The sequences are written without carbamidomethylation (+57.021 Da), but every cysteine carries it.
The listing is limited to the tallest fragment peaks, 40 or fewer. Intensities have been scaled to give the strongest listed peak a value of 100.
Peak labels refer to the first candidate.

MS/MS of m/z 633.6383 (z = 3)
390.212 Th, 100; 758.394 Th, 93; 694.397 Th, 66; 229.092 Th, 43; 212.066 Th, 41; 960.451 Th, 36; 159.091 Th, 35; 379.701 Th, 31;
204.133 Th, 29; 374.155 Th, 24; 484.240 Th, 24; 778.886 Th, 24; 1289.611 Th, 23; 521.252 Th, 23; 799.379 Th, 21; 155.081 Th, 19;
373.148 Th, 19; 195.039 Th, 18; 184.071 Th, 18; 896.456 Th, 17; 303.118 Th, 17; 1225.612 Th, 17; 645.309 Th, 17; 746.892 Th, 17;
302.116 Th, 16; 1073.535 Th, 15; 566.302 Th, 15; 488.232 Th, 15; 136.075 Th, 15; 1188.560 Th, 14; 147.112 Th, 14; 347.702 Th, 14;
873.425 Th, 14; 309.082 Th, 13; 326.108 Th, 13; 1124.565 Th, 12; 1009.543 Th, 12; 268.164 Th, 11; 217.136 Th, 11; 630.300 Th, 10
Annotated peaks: {"147.112": "y1", "758.394": "y6", "379.701": "y6++", "873.425": "y7", "960.451": "y8", "1073.535": "y9", "1188.560": "y10", "1289.611": "y11", "645.309": "y11++", "778.886": "y14++", "229.092": "b2", "694.397": "y6-CH4SO", "347.702": "y6-CH4SO++", "896.456": "y8-CH4SO", "1009.543": "y9-CH4SO", "1124.565": "y10-CH4SO", "1225.612": "y11-CH4SO", "746.892": "y14-CH4SO++", "212.066": "b2-NH3", "326.108": "b3-NH3", "268.164": "internal PGI", "484.240": "internal PGITD"}
Likeliest peptide: NNNPGITDLSDPNRPM[Oxidation]K
ID confidence: almost certain
Elemental formula: C77H127N25O29S; Intensity explained: 58%; Measured neutral mass: 1897.893 Da

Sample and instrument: This one is from Mytilus edulis. The sample: material: digestive gland mitochondria; extract: phosphoprotein enrichment; treatment: hypoxia-reoxygenation (10 min anoxia, 15 min reoxygenation). Cleavage enzyme: trypsin. Spectrometer: Q Exactive.